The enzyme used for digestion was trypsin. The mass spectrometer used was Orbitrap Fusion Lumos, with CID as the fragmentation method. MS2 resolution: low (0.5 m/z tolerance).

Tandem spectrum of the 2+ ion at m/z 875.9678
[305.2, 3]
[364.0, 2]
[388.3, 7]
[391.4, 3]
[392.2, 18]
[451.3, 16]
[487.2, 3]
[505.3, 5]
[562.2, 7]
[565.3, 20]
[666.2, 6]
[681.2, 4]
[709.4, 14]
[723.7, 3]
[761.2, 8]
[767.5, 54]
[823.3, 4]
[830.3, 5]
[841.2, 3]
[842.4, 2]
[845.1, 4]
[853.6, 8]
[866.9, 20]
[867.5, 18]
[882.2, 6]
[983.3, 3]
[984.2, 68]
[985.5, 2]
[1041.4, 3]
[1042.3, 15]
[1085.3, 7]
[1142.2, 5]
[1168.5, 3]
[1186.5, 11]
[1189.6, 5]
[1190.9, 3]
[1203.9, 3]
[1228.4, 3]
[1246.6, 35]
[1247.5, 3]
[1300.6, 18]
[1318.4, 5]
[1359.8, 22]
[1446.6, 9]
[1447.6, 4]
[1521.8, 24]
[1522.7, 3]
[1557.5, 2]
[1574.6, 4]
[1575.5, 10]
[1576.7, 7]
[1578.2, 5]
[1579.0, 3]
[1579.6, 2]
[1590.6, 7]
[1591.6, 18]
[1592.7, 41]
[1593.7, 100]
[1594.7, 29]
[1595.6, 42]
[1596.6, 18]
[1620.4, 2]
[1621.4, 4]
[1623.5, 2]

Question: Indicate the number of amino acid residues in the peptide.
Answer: Its length is 10 residues.

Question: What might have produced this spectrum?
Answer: (tmtpro)-SLGFC(cam)DTTNK(tmtpro) (99%)

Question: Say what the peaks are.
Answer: y1 (451.3) | y2 (565.3) | y3 (666.2) | y4 (767.5) | y7 (1189.6) | y8 (1246.6) | y9 (1359.8) | b1 (392.2) | b2 (505.3) | b3 (562.2) | b4 (709.4) | b6 (984.2) | b8 (1186.5) | b9 (1300.6) | b2-H2O (487.2) | b8-H2O (1168.5) | prec-H2O^2 (866.9) | y8 isotope (1247.5)

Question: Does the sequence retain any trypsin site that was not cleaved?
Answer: Missed cleavages: none.

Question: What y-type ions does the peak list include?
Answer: y1, y2, y3, y4, y7, y8 and y9.